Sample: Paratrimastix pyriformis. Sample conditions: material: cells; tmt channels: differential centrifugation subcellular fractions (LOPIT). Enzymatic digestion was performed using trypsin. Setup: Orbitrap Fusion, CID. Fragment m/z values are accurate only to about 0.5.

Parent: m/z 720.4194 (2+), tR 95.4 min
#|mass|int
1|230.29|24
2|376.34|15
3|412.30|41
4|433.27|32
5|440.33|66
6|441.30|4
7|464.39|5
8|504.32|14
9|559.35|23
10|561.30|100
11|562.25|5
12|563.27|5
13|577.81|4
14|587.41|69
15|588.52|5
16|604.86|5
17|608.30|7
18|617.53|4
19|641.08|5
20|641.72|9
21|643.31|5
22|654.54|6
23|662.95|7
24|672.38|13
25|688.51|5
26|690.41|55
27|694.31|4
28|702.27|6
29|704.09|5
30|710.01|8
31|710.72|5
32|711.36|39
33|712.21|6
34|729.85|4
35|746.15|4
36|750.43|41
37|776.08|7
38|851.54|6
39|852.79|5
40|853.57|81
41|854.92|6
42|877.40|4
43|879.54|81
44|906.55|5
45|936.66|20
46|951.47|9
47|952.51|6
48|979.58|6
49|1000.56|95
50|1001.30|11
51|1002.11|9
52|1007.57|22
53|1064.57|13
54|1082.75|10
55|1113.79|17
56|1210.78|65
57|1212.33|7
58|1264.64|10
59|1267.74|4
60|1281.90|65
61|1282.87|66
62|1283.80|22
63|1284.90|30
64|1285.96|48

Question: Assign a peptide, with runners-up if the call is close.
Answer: (+229.16)-PIFYEGAGK(+229.16)
Estimated probability: 99%

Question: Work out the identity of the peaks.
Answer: y_1+ 376.34, y_2+ 433.27, y_3+ 504.32, y_4+ 561.30, y_5+ 690.41, y_6+ 853.57, y_7+ 1000.56, y_8+ 1113.79, b_2+ 440.33, b_3+ 587.41, b_4+ 750.43, b_5+ 879.54, b_6+ 936.66, b_7+ 1007.57, b_8+ 1064.57, y_5-H2O+ 672.38, a_2+ 412.30, a_3+ 559.35, a_5+ 851.54, a_7+ 979.58, precursor-H2O++ 711.36, b_2+ iso1 441.30, y_4+ iso1 562.25, b_3+ iso1 588.52